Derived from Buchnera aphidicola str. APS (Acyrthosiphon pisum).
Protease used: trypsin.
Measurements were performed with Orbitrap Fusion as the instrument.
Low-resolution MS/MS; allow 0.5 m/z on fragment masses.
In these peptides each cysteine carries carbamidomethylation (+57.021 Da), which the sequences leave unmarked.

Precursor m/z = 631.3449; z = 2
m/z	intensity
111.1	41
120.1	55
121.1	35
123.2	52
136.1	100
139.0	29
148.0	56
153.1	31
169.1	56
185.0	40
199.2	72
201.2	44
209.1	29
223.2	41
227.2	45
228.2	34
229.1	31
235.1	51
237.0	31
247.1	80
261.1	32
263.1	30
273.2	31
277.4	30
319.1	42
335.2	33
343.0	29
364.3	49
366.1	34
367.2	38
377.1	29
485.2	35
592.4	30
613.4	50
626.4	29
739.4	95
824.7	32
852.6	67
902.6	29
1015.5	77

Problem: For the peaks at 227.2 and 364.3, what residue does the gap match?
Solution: The spacing comes out at 137.1. That corresponds to histidine (H), residue mass 137.1.

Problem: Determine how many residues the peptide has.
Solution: A total of 10 residues.

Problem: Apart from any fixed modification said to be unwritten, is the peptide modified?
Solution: Negative.

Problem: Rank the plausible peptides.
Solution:
  LLHIDFLYVE: 0.99

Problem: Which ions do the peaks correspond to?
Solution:
* 120.1 = immonium F
* 136.1 = immonium Y
* 148.0 = y1
* 199.2 = a2
* 209.1 = b2-H2O
* 227.2 = b2
* 247.1 = y2
* 364.3 = b3
* 592.4 = b5
* 739.4 = b6
* 852.6 = b7
* 1015.5 = b8